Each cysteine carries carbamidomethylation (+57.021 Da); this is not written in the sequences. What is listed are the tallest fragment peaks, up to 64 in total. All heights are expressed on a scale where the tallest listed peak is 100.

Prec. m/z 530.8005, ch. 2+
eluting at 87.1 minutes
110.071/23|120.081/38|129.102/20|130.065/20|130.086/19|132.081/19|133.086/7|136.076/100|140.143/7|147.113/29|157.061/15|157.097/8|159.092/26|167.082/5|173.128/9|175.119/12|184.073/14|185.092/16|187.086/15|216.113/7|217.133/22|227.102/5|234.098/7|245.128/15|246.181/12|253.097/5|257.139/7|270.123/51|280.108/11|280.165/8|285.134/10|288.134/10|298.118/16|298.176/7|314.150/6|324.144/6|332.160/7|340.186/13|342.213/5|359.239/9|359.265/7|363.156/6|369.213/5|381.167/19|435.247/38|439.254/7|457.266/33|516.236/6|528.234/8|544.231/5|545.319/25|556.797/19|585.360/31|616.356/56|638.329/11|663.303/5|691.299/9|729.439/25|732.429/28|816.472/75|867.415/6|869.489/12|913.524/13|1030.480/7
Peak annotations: {"y1 +R": 175.12, "y3 +AL": 359.24, "y4 +W": 545.32, "y5 +A": 616.36, "y6 +I": 729.44, "y7 +S": 816.47, "y8 +P": 913.52, "y8++": 457.27, "b2 +FP": 245.13, "b3 +S": 332.16, "y3-NH3": 342.21, "b3-H2O": 314.15, "a2": 217.13, "int(PSI-H2O)": 280.17, "int(PSI)": 298.18, "int(PSIA)": 369.21, "immonium F": 120.08, "immonium W": 159.09}
Sequence: FPSIAWALR
Confidence in the match: high
PTMs: none; Chemical formula: C52H77N13O11; Calculated monoisotopic mass: 1059.5866 Da; Mass error: -0.1 ppm; Matched intensity: 35%; Protein: Predicted regulator of rRNA gene transcription (MYB-binding protein) (A0A0F7SIG4); Protein positions: 1079-1087; Organism: Phaffia rhodozyma; Precursor neutral mass: 1059.586 Da; Residues whose order the peaks leave open: A7-L8

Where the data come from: organism=Phaffia rhodozyma. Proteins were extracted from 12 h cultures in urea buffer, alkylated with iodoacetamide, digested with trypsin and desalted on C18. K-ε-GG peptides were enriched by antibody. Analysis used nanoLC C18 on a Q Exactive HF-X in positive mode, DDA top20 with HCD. Sample conditions: strain: CBS 6938; material: cells; time: 12 h culture; extract: K-ε-GG ubiquitin remnant peptide enrichment. Proteins were cut into peptides with trypsin. Instrument and fragmentation method: Q Exactive HF-X, HCD.